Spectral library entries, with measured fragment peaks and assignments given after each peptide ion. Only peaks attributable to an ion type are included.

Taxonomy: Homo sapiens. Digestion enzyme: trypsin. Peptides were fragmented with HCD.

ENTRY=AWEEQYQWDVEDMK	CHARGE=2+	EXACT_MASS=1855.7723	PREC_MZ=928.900
#mz | int | ion
129.10 | 6 | y(1)-H2O
130.09 | 4 | y(1)-NH3
136.08 | 7 | Y immonium
147.11 | 13 | y(1)
159.09 | 7 | W immonium
230.13 | 42 | a(2)
241.08 | 7 | internal-EE-H2O
245.08 | 5 | internal-ED
258.13 | 100 | b(2)
259.09 | 13 | internal-EE
278.16 | 38 | y(2)
316.13 | 14 | internal-WE
387.17 | 32 | b(3)
393.18 | 19 | y(3)
445.17 | 5 | internal-WEE
504.21 | 7 | y(4)-H2O
516.21 | 15 | b(4)
522.23 | 39 | y(4)
621.30 | 33 | y(5)
627.25 | 4 | b(5)-NH3
644.27 | 13 | b(5)
662.30 | 4 | y(10)-H2O 2+
736.32 | 47 | y(6)
791.82 | 4 | y(12)-NH3 2+
807.33 | 13 | b(6)
922.40 | 68 | y(7)
1032.45 | 12 | y(8)-H2O
1033.44 | 30 | y(8)-NH3
1050.46 | 47 | y(8)
1213.53 | 62 | y(9)
1324.56 | 19 | y(10)-NH3
1341.59 | 18 | y(10)
1452.64 | 7 | y(11)-H2O
1470.65 | 21 | y(11)
1599.66 | 23 | y(12)
Match confidence: 99%

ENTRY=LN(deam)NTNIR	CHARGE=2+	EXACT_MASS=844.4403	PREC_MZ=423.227
#mz | int | ion
158.09 | 2 | y(1)-NH3
175.12 | 17 | y(1)
200.14 | 1 | internal-NI-CO
201.12 | 23 | a(2)
216.10 | 6 | internal-NT
228.13 | 2 | internal-NI
229.12 | 16 | b(2)
230.08 | 1 | internal-N(deam)N
271.18 | 2 | y(2)-NH3
288.20 | 5 | y(2)
300.17 | 2 | y(5)-H2O 2+
300.66 | 1 | y(5)-NH3 2+
330.14 | 1 | internal-NTN
385.22 | 4 | y(3)-NH3
402.25 | 11 | y(3)
486.27 | 1 | y(4)-NH3
503.30 | 20 | y(4)
541.23 | 1 | b(5)-NH3
599.32 | 7 | y(5)-H2O
600.31 | 19 | y(5)-NH3
617.34 | 100 | y(5)
714.35 | 7 | y(6)-H2O
715.34 | 26 | y(6)-NH3
732.36 | 95 | y(6)
Match confidence: 99%

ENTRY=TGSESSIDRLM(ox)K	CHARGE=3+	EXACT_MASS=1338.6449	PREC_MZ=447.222
#mz | int | ion
102.05 | 18 | E immonium
117.07 | 9 | internal-GS-CO
129.10 | 42 | y(1)-H2O
130.09 | 19 | y(1)-NH3
131.08 | 57 | a(2)
145.06 | 13 | internal-GS
147.11 | 39 | y(1)
159.08 | 72 | b(2)
189.09 | 37 | internal-SE-CO
199.07 | 12 | internal-SE-H2O
217.08 | 28 | internal-SE
228.10 | 13 | b(3)-H2O
246.11 | 11 | b(3)
256.09 | 13 | internal-GSE-H2O
274.10 | 15 | internal-GSE
286.10 | 9 | internal-SES-H2O
294.15 | 10 | y(2)
304.11 | 8 | internal-SES
394.53 | 5 | y(10) 3+
439.74 | 20 | y(7) 2+
441.22 | 22 | parent-H2O 3+
451.26 | 18 | y(8)-CH4SO 2+
483.26 | 70 | y(8) 2+
547.78 | 23 | y(9) 2+
559.30 | 30 | y(10)-CH4SO 2+
582.29 | 7 | y(10)-H2O 2+
587.81 | 46 | y(11)-CH4SO 2+
591.29 | 46 | y(10) 2+
610.80 | 20 | y(11)-H2O 2+
619.80 | 100 | y(11) 2+
678.36 | 29 | y(5)
791.44 | 17 | y(6)
878.48 | 39 | y(7)
965.50 | 55 | y(8)
Match confidence: 99%